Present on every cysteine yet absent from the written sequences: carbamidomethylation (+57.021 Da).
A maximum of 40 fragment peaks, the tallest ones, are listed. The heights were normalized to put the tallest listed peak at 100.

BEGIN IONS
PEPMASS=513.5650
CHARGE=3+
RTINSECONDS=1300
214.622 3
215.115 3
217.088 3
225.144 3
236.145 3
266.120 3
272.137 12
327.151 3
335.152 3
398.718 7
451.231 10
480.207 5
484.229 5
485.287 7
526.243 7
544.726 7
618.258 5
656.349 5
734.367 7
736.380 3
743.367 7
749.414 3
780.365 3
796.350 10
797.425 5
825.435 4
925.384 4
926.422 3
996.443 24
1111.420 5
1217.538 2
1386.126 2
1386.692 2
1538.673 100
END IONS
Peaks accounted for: y3+ at 451.231 | y6+ at 796.350 | y7+ at 925.384 | y8+ at 996.443 | b3++ at 214.622 | b4++ at 272.137 | b8++ at 480.207 | b9++ at 544.726 | b10++ at 618.258 | b4-NH3+ at 526.243 | b10-H2O+ at 1217.538 | precursor+ at 1538.673
Best match: RRDDAESEEFER (prob. 99%)
Calculated monoisotopic mass: 1537.6757 Da; Error: -1.6 ppm; Backbone bonds with an ion: 7 of 11; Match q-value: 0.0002; Protein: Caldesmon 1b (A0A8C7WL44); Organism: Oncorhynchus mykiss; Stretches of unproven order: R1-D3, S7-E8, E11-R12

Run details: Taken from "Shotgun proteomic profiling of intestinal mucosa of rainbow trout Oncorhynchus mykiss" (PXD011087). Species of origin: Oncorhynchus mykiss. Experimental condition: material: posterior intestinal mucosa; treatment: Yersinia ruckeri biotype 1 (CSF007-82) bath exposure; time: 3 days post exposure; extract: FASP tryptic digest. Digestion protease: trypsin. Tandem mass spectra were obtained on TripleTOF 5600.